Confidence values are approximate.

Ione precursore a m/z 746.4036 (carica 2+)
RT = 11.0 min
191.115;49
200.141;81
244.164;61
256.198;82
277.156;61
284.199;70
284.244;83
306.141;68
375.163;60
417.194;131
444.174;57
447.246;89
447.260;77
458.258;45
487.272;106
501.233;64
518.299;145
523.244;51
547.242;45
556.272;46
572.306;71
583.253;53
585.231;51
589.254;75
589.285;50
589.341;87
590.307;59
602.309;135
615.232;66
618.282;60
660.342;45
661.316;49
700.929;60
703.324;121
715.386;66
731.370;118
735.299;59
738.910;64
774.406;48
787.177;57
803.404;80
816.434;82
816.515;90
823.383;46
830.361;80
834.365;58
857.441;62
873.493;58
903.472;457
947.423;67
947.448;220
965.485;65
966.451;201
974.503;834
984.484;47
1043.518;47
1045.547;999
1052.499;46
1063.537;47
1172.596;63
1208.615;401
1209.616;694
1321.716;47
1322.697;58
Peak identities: 244.164 [y(2)+ +PK], 602.309 [y(6)+], 715.386 [y(7)+ +L], 816.434 [y(8)+ +T], 903.472 [y(9)+ +S], 974.503 [y(10)+ +A], 1045.547 [y(11)+ +A], 1208.615 [y(12)+ +Y], 1321.716 [y(13)+ +I], 284.199 [b(2)+ +(cam)-LI], 447.260 [b(3)+ +Y], 518.299 [b(4)+ +A], 589.341 [b(5)+ +A], 256.198 [a(2)+], 277.156 [IY internal], 306.141 [YAA internal], 417.194 [STLD internal]
Peptide matches:
1. (cam)-LIYAASTLDSGVPK	70%
Observed mass: 1490.793 Da

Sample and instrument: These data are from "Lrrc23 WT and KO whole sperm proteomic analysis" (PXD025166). The sample derives from Mus musculus. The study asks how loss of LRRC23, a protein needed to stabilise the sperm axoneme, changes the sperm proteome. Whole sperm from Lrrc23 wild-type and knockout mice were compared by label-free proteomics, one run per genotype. Experimental condition: material: sperm; genotype: Lrrc23 knockout; extract: urea lysate, trypsin digest. The protease used was trypsin. Instrument of acquisition: timsTOF Pro.